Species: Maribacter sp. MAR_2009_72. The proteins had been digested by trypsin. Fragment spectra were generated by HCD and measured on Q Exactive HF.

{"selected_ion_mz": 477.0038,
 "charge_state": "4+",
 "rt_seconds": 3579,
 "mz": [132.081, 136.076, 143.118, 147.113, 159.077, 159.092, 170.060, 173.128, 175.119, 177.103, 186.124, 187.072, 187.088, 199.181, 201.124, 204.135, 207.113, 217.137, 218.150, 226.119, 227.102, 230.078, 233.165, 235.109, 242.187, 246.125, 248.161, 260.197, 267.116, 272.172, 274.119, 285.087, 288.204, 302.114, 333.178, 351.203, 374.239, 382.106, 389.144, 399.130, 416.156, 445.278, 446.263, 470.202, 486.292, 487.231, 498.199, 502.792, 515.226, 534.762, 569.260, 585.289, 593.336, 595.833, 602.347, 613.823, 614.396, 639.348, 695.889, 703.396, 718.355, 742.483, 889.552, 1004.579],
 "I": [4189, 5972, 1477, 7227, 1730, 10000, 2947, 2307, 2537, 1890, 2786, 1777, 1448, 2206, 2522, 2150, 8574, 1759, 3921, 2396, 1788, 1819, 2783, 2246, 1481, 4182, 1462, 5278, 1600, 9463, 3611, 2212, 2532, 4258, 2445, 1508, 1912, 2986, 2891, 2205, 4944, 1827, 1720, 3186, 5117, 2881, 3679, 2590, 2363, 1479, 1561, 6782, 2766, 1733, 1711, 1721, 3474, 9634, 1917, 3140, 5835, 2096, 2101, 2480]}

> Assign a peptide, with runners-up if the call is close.
WDNVLSWDFKKPEIK
Conf.: secure

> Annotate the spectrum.
147.113 -> y1; 159.092 -> Imm-W; 242.187 -> y2-H2O; 260.197 -> y2; 274.119 -> a2; 302.114 -> b2; 389.144 -> SWD internal; 399.130 -> b3-NH3; 416.156 -> b3; 445.278 -> y7 2+; 486.292 -> y4; 487.231 -> a4; 498.199 -> b4-NH3; 502.792 -> y8 2+; 515.226 -> b4; 595.833 -> y9 2+; 639.348 -> y10 2+; 695.889 -> y11 2+; 742.483 -> y6; 889.552 -> y7; 1004.579 -> y8

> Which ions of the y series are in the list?
y1, y2, y4, y6, y7, y8, y9, y10 and y11.

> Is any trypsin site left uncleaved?
Cleavage did not occur after K10; the total is 1.

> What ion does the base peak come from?
Identity of m/z 159.092: Imm-W - the immonium ion of tryptophan.

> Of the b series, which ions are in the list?
b2, b3 and b4.